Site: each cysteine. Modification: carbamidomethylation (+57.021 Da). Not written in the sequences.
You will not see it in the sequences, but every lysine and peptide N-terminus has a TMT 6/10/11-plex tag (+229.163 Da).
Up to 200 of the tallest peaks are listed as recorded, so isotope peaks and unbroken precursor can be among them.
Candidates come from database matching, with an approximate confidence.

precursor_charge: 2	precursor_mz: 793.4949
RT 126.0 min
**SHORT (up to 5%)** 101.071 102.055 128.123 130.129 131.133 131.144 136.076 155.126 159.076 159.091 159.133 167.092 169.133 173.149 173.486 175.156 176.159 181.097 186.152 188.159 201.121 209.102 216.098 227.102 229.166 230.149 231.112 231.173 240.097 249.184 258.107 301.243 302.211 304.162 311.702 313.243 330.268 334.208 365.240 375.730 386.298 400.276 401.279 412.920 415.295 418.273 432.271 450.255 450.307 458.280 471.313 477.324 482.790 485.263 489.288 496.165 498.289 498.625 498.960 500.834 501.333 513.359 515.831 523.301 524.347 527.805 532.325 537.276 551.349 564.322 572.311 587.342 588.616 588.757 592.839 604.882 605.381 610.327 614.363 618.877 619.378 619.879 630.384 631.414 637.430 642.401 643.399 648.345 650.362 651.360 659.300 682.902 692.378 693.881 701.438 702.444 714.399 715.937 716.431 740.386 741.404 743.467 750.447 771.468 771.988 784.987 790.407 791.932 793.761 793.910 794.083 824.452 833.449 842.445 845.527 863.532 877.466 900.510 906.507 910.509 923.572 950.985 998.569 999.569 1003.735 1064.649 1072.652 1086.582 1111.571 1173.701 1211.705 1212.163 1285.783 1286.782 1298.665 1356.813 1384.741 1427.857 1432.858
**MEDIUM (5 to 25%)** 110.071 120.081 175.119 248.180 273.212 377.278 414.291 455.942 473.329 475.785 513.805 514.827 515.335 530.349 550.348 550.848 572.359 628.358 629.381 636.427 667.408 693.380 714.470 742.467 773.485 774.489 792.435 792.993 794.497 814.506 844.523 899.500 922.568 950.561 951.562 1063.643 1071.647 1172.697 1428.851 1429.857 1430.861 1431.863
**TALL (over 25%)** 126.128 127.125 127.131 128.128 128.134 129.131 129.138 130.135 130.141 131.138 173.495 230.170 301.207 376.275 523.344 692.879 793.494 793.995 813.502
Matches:
1. ALTGGIAHLFK [very high]
Modified residues: only the fixed ones | Molecular formula: C69[13C]8H126N16[15N]2O17 | Theoretical neutral mass: 1584.9757 Da | Cleavages seen: 10 of 10 | Neutral mass: 1584.975 Da | Residues the ladder does not order: none
Marked peaks:
ion	m/z
p++	793.494
p++ M+1	793.995
tag ion	230.170
reporter ion	127.131
reporter ion	129.131
reporter ion	128.128
reporter ion	128.134
reporter ion	130.135
reporter ion	129.138
reporter ion	126.128
reporter ion	131.138
reporter ion	127.125
y2	523.344
y1	376.275
b1	301.207
b7	813.502
reporter ion	130.141
imm(H)	110.071
b6	742.467
y3	636.427
b8	950.561
p++ M+2	794.497
y4	773.485
b3	515.335
b5	629.381
b2	414.291
a1	273.212
b7 M+1	814.506
y5	844.523
y9	1172.697
b9	1063.643
b8 M+1	951.562
imm(F)	120.081
y8	1071.647
b8++	475.785
y4 M+1	774.489
a6	714.470
y1 M+1	377.278
b4	572.359
a8	922.568
b6 M+1	743.467
y3 M+1	637.430
y2 M+1	524.347
y5 M+1	845.527
b9++	532.325
tag ion M+1	231.173
b9 M+1	1064.649
y8 M+1	1072.652
a2	386.298
b5 M+1	630.384
y9 M+1	1173.701
int. TGG	216.098
y10	1285.783
b2 M+1	415.295
y10 M+1	1286.782
a8 M+1	923.572
p-NH3++	784.987
reporter ion	130.129
reporter ion	131.144
reporter ion	131.133
b1 M+1	302.211
reporter ion	128.123
int. AH	209.102
int. TG	159.076

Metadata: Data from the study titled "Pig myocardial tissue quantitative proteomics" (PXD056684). Species sampled: Sus scrofa domesticus. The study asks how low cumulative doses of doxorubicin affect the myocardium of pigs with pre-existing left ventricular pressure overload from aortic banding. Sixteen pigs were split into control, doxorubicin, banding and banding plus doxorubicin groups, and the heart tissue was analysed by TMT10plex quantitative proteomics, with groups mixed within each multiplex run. Conditions of this sample: strain: Large White; material: myocardial tissue. The enzyme used for digestion was trypsin. Acquired on Orbitrap Fusion with HCD.